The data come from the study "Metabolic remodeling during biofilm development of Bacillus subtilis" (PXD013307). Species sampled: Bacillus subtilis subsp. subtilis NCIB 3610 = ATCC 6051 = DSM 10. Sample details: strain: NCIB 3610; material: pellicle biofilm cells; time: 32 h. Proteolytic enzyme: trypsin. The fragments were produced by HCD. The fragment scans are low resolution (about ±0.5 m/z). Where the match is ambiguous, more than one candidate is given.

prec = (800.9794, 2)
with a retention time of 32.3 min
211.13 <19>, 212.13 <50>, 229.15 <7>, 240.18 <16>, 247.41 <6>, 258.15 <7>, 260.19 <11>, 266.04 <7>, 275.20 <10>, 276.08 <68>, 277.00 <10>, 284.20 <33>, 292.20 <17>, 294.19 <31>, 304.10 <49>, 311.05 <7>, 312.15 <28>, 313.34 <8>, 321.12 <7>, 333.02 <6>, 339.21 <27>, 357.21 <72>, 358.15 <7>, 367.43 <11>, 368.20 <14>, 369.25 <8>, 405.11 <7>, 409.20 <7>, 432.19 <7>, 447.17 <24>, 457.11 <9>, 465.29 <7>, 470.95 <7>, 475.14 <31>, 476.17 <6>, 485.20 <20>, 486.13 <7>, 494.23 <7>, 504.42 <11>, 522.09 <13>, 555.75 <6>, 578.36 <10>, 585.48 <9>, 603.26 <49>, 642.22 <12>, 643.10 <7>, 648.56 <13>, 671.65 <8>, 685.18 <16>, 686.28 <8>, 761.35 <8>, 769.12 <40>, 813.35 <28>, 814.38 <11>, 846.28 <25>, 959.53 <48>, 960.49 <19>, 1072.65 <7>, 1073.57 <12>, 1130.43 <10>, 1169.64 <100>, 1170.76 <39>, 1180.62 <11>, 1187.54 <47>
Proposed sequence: GVM(ox)KPIPTLYKPLK
Confidence: 0.99
Modified residues: oxidation on M3 | Formula: C76H129N17O18S | Share of listed intensity explained: 41% | Backbone bonds with an ion: 8 of 13 | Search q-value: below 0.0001 | Protein match: Chorismate synthase (aroC, P31104) | Protein positions: 310-323 | Organism: Bacillus subtilis | Measured neutral mass: 1599.944 Da
Labelled peaks: 1169.64 [y10] | 357.21 [y3] | 276.08 [a3] | 304.10 [b3] | 959.53 [y8] | 1170.76 [y10+i] | 339.21 [y3-H2O] | 485.20 [y4] | 960.49 [y8+i] | 642.22 [b6] | 260.19 [y2] | 585.48 [y10(2+)] | 761.35 [y6] | 1072.65 [y9] | 432.19 [b4] | 358.15 [y3+i] | 486.13 [y4+i]